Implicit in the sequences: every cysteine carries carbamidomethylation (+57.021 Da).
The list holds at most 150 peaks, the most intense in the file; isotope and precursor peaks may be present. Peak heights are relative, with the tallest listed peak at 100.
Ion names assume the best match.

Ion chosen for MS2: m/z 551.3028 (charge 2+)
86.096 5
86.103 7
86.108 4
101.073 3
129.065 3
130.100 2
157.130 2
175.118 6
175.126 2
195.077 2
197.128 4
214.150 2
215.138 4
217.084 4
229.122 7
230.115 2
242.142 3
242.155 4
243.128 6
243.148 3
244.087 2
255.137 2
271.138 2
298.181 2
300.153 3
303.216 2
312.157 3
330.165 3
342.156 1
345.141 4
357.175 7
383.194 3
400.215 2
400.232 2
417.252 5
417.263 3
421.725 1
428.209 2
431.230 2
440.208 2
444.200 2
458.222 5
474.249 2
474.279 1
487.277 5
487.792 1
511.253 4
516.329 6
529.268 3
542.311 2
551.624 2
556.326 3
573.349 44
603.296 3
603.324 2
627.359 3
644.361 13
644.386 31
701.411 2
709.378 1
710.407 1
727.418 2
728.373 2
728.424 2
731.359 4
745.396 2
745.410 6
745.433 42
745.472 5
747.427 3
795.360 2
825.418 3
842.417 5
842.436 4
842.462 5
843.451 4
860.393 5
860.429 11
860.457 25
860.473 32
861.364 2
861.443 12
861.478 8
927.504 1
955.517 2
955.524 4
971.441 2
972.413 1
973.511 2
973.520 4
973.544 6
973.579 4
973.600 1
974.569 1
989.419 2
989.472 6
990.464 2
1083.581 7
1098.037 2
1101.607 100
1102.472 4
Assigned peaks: 86.096 -> immonium L/I | 101.073 -> a2 | 129.065 -> b2 | 175.118 -> y1 | 230.115 -> int TAG | 242.155 -> b3 | 303.216 -> y2 | 312.157 -> int LDT-H2O | 330.165 -> int LDT | 345.141 -> int DTAG | 357.175 -> b4 | 400.232 -> y3-NH3 | 417.252 -> y3 | 421.725 -> y8-H2O^2+ | 440.208 -> b5-H2O | 458.222 -> b5 | 487.277 -> y9^2+ | 511.253 -> b6-H2O | 516.329 -> y4 | 529.268 -> b6 | 542.311 -> precursor-H2O^2+ | 556.326 -> y5-NH3 | 573.349 -> y5 | 627.359 -> y6-NH3 | 644.386 -> y6 | 727.418 -> y7-H2O | 745.433 -> y7 | 842.436 -> y8-H2O | 843.451 -> y8-NH3 | 860.457 -> y8 | 927.504 -> b10 | 955.524 -> y9-H2O | 973.544 -> y9 | 1101.607 -> precursor
Peptide call: GALDTAGVNKR, probability 99%
Chemical formula: C45H80N16O16 | Monoisotopic mass: 1100.5938 Da | Precursor error: -2.5 ppm | Measured neutral mass: 1100.591 Da

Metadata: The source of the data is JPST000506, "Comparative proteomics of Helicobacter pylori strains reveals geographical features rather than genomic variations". Conditions of this sample: organism: Helicobacter pylori. The proteins were cleaved with trypsin.